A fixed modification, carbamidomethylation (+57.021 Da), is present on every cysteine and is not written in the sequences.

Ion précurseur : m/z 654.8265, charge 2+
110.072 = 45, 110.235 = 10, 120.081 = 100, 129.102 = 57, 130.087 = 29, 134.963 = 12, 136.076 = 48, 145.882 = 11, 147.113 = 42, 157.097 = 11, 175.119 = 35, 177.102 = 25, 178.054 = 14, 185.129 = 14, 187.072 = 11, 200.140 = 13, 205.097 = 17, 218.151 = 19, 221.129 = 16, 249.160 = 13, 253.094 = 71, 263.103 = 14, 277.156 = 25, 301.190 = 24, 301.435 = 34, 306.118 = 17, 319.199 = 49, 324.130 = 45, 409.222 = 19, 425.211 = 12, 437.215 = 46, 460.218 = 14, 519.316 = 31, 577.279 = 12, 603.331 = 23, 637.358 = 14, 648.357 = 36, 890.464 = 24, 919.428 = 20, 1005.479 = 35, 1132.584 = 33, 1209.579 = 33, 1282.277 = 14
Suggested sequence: VGFDNQESITAK 99%
Calculated monoisotopic mass: 1307.6357 Da
Precursor mass error: +2.1 ppm
Bond coverage: 9 of 11
Source protein: chitinase (chia.1, Q7ZVF1)
Location: 333-344
Organism: Danio rerio
Measured neutral mass: 1307.638 Da
Residues whose order the peaks leave open: N5-Q6, S8-I9
Interpreted peaks:
110.072 = 45 = ?, 110.235 = 10 = ?, 120.081 = 100 = immonium F, 129.102 = 57 = a2, 130.087 = 29 = y1-NH3, 134.963 = 12 = ?, 136.076 = 48 = ?, 145.882 = 11 = ?, 147.113 = 42 = y1, 157.097 = 11 = b2, 175.119 = 35 = ?, 177.102 = 25 = int. GF-CO, 178.054 = 14 = ?, 185.129 = 14 = ?, 187.072 = 11 = ?, 200.140 = 13 = y2-H2O, 205.097 = 17 = int. GF, 218.151 = 19 = y2, 221.129 = 16 = ?, 249.160 = 13 = ?, 253.094 = 71 = ?, 263.103 = 14 = int. FD, 277.156 = 25 = ?, 301.190 = 24 = y3-H2O, 301.435 = 34 = ?, 306.118 = 17 = ?, 319.199 = 49 = y3, 324.130 = 45 = ?, 409.222 = 19 = ?, 425.211 = 12 = ?, 437.215 = 46 = y8-NH3^2, 460.218 = 14 = ?, 519.316 = 31 = y5, 577.279 = 12 = ?, 603.331 = 23 = ?, 637.358 = 14 = ?, 648.357 = 36 = y6, 890.464 = 24 = y8, 919.428 = 20 = ?, 1005.479 = 35 = y9, 1132.584 = 33 = ?, 1209.579 = 33 = y11, 1282.277 = 14 = ?

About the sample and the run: The origin of the sample is Danio rerio. The sample was digested using trypsin. Instrument: Q Exactive HF (fragmentation by HCD).